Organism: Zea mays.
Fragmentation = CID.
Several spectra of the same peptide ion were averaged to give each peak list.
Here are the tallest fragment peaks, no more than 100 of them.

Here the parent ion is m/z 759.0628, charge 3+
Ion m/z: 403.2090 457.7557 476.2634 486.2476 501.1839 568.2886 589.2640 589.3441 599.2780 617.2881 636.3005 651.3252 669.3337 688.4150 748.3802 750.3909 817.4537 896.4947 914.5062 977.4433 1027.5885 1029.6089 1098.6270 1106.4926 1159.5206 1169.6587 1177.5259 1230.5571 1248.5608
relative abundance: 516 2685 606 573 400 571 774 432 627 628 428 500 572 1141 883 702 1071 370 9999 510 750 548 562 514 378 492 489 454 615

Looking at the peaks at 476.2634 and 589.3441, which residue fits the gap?
It works out to 113.0807, which fits leucine or isoleucine (L/I) (residue mass 113.0841).

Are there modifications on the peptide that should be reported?
Negative.

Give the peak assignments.
914.51 y8 | 457.76 y8 2+ | 688.42 y6 | 817.45 y7 | 748.38 b7 | 1027.59 y9 | 617.29 b6-H2O | 1248.56 b12 | 476.26 y4 | 486.25 b5-H2O | 669.33 internal-PEVIET | 568.29 internal-PEVIE | 1098.63 y10 | 403.21 b4 | 1106.49 b10 | 977.44 b9 | 1169.66 y11 | 1177.53 b11 | 1230.56 b12-H2O | 589.34 y5 | 1159.52 b11-H2O | 896.49 y8-H2O

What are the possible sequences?
STLTTMINDEAAIPEVIETVK, 99%

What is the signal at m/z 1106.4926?
m/z 1106.4926 is labelled b10, which refers to the first 10 residues (STLTTMINDE), charge 1+.

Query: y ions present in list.
y4, y5, y6, y7, y8, y9, y10 and y11.

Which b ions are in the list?
b4, b7, b9, b10, b11 and b12.